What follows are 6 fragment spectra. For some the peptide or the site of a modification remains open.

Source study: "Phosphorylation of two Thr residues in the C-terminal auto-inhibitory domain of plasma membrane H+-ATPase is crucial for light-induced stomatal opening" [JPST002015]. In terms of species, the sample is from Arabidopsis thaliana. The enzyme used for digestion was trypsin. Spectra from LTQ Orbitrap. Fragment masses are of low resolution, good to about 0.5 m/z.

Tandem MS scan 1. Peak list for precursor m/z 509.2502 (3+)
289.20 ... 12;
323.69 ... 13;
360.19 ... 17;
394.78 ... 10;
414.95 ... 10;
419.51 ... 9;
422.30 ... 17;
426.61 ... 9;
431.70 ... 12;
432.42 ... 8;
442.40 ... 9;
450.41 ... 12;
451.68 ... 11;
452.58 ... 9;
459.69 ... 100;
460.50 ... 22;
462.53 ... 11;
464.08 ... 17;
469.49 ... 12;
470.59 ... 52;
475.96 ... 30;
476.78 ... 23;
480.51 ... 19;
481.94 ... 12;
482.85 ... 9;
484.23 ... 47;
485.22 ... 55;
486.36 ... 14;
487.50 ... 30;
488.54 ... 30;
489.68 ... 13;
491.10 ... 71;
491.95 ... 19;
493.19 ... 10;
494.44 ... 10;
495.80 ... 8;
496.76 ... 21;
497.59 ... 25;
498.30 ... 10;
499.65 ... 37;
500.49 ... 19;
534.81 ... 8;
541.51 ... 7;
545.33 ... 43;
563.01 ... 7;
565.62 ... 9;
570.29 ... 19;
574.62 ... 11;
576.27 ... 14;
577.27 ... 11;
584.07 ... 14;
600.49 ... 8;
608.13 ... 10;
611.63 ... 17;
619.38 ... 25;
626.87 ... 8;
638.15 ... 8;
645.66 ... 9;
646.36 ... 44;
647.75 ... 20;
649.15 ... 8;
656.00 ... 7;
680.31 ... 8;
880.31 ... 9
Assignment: KS(ph)LAAESITGQAGGR - tentative / KSLAAES(ph)ITGQAGGR - tentative
Too few site-determining ions to place the modification firmly.
Fragment ions for the first candidate: 491.10 b9++; 646.36 y7; 545.33 y6; 619.38 b12++; 647.75 b13++; 360.19 y4; 584.07 b11++; 323.69 y7++; 289.20 y3; 442.40 b9-H3PO4++; 534.81 b11-H3PO4++; 680.31 b6

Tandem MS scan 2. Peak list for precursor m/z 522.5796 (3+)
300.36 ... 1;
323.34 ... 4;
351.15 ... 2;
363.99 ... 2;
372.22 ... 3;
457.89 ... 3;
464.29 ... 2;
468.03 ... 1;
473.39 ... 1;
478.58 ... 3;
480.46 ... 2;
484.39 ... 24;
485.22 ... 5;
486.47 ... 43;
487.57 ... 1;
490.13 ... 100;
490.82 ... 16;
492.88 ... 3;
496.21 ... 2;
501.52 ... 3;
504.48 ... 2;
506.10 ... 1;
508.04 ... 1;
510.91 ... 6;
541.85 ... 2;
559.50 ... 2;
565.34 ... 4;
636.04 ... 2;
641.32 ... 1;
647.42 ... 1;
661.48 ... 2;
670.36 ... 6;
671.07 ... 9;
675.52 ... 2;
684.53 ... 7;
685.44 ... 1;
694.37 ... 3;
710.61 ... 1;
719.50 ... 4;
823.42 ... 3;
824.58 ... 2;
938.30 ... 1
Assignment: KS(ph)GKFDEETLGFK - confident
Fragment ions: 490.13 precursor-H3PO4+++; 670.36 y12-H3PO4++; 323.34 b6-H3PO4++; 565.34 y5; 719.50 y12++; 823.42 y7; 694.37 y6; 501.52 b8++; 372.22 b6++; 661.48 b12-H3PO4++; 636.04 y11++; 351.15 y3; 824.58 y7 iso1

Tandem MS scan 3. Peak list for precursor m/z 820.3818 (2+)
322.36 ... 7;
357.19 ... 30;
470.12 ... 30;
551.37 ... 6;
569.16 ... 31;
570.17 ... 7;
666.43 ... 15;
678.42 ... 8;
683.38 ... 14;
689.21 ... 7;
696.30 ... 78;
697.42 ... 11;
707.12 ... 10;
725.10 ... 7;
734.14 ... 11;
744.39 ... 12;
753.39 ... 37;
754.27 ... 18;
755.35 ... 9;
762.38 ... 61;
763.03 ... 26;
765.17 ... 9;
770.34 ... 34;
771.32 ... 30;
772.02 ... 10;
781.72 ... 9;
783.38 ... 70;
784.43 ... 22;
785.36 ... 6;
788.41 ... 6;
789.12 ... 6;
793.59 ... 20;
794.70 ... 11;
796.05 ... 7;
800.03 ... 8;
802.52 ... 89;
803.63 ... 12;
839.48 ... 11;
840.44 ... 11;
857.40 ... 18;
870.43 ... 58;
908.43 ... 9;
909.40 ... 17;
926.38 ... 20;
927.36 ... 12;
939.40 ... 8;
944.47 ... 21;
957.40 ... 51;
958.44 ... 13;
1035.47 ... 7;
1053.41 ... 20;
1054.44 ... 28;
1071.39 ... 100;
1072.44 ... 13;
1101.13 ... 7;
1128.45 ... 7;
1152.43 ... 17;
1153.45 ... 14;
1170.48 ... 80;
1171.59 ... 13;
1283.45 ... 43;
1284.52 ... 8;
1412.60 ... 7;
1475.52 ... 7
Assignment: NLEIVNSSSPSS(ph)PTK - fairly confident / NLEIVNSSSPS(ph)SPTK - doubtful
Too few site-determining ions to place the modification firmly.
Fragment ions for the first candidate: 1071.39 y10; 1170.48 y11; 696.30 y6; 783.38 y7; 870.43 y8; 957.40 y9; 1283.45 y12; 753.39 b7-NH3; 770.34 b7; 569.16 b5; 470.12 b4 or y9-H2O++; 357.19 b3; 1054.44 y10-NH3; 784.43 y7 iso1; 944.47 b9; 926.38 b9-H2O; 1053.41 y10-H2O; 857.40 b8; 754.27 b7-NH3 iso1; 1152.43 y11-H2O; 666.43 b6-NH3; 683.38 b6; 1171.59 y11 iso1; 958.44 y9 iso1; 927.36 b9-H2O iso1; 697.42 y6 iso1; 839.48 b8-H2O; 707.12 y13++; 1284.52 y12 iso1; 939.40 y9-H2O; 1412.60 y13; 1128.45 b11; 570.17 b5 iso1; 1475.52 b14-H2O; 551.37 b5-H2O

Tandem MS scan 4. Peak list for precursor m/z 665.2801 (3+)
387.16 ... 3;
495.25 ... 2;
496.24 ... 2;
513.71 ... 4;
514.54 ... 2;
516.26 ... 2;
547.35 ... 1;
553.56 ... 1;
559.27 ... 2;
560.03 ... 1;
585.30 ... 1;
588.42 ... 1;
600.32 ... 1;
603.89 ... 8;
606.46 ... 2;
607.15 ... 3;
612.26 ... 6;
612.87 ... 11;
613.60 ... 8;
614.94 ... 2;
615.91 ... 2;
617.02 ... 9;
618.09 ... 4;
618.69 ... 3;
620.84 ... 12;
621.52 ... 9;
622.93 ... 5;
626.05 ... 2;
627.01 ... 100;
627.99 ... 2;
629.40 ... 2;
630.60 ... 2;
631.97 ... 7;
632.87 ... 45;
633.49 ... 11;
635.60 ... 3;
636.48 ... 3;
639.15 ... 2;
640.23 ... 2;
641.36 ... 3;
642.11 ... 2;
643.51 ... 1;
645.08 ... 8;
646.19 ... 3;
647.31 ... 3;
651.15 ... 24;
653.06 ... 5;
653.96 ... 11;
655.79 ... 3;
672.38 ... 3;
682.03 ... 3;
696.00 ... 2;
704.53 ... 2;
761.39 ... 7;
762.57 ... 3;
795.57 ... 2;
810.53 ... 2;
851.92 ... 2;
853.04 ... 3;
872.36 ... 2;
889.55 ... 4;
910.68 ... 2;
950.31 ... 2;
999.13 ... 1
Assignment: RDDESS(ph)PTHQGSELAER - fairly confident / RDDES(ph)SPTHQGSELAER - doubtful
Too few site-determining ions to place the modification firmly.
Fragment ions for the first candidate: 632.87 precursor-H3PO4+++; 612.87 y11++; 617.02 b10++ or y5; 513.71 y9++; 889.55 y8; 672.38 b6-H3PO4; 647.31 y12-H3PO4++; 387.16 b3; 516.26 b4

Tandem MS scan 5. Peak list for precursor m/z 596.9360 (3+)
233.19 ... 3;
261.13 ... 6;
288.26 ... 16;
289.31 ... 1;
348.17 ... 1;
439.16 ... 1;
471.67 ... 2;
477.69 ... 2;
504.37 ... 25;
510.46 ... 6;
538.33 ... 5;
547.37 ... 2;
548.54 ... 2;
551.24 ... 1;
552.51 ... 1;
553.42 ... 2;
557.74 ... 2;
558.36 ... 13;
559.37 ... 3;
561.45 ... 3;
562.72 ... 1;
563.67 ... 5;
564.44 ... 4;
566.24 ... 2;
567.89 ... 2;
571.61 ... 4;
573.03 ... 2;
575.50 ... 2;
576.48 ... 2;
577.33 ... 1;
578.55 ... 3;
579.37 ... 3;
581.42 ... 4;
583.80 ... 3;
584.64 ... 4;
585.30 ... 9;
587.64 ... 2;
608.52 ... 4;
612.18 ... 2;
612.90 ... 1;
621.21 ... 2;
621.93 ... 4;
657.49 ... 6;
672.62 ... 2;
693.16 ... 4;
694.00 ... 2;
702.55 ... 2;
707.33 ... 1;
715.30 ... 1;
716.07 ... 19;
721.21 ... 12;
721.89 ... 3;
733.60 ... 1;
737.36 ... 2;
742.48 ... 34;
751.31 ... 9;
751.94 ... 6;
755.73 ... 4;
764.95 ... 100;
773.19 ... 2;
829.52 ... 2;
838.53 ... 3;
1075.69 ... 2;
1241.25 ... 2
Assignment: LFSGAAS(ph)PTSSHYDIR - confident
Fragment ions: 764.95 y14++; 742.48 b14-H2O++; 504.37 y14-H2O+++; 716.07 y14-H3PO4++; 288.26 y2; 721.21 y13++; 751.31 b14++; 261.13 b2; 657.49 y11++; 538.33 y9++; 608.52 y11-H3PO4++; 621.93 y10++; 233.19 a2; 838.53 y15++; 547.37 b6; 612.18 b12++; 702.55 b14-H3PO4++; 672.62 y13-H3PO4++

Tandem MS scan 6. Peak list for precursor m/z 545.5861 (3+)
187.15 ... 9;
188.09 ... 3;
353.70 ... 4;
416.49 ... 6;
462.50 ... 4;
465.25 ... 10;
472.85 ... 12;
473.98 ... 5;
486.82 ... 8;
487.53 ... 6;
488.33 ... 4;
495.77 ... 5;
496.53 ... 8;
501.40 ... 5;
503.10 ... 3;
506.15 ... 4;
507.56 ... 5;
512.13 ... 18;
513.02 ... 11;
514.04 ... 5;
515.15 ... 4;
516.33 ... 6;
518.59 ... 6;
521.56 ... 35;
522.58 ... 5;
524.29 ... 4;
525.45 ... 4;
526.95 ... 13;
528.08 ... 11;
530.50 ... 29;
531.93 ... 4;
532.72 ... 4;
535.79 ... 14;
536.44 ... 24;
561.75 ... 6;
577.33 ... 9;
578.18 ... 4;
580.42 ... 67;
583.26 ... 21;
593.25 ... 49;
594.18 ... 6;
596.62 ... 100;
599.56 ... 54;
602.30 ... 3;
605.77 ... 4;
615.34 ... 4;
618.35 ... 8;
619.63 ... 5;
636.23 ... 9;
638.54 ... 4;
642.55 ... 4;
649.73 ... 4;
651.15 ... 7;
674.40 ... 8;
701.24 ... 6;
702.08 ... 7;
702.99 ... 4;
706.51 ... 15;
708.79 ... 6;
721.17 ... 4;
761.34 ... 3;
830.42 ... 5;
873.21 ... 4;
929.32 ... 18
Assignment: KAS(ph)GNYEVLGPEYK - leaning / KASGNY(ph)EVLGPEYK - doubtful
Too few site-determining ions to place the modification firmly.
Fragment ions for the first candidate: 593.25 y5; 521.56 b9++; 536.44 y4; 929.32 b8; 706.51 y6; 472.85 b9-H3PO4++; 465.25 b8++; 594.18 y5 iso1; 701.24 b6; 416.49 b8-H3PO4++; 830.42 b7; 501.40 b10-H3PO4++